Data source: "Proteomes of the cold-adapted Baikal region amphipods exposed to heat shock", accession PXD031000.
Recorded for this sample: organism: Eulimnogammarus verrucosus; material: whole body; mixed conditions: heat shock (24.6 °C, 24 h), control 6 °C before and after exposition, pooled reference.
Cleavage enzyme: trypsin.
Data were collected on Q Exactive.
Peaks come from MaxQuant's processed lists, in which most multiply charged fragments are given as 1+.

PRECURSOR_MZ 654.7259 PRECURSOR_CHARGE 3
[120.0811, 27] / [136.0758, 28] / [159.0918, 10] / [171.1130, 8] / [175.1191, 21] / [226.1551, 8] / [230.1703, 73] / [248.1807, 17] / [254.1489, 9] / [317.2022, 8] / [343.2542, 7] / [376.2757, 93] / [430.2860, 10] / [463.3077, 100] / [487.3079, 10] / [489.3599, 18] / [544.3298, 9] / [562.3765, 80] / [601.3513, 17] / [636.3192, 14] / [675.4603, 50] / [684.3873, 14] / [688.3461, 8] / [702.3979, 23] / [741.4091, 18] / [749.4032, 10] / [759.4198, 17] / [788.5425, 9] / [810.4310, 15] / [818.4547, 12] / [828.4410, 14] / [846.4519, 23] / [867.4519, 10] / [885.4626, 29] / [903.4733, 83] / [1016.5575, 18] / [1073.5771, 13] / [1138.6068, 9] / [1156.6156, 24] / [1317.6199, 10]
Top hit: (+229.16)-SLGGGTGSGLGTLLVSK(+229.16) (99%)
Intensity explained: 77% | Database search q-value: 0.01 | Measured neutral mass: 1961.156 Da | Order not fixed by the main ion series: none
Ion assignments: internal LG (171.11) | whole tag (230.17) | b1 (317.20) | y1 (376.28) | b2 (430.29) | y2 (463.31) | b3 (487.31) | b4 (544.33) | y3 (562.38) | b5 (601.35) | y4 (675.46) | b6-H2O (684.39) | b6 (702.40) | b7-H2O (741.41) | b7 (759.42) | y5 (788.54) | a8 (818.45) | b8-H2O (828.44) | b8 (846.45) | b9-H2O (885.46) | b9 (903.47) | b10 (1016.56) | b11 (1073.58) | b12-H2O (1156.62)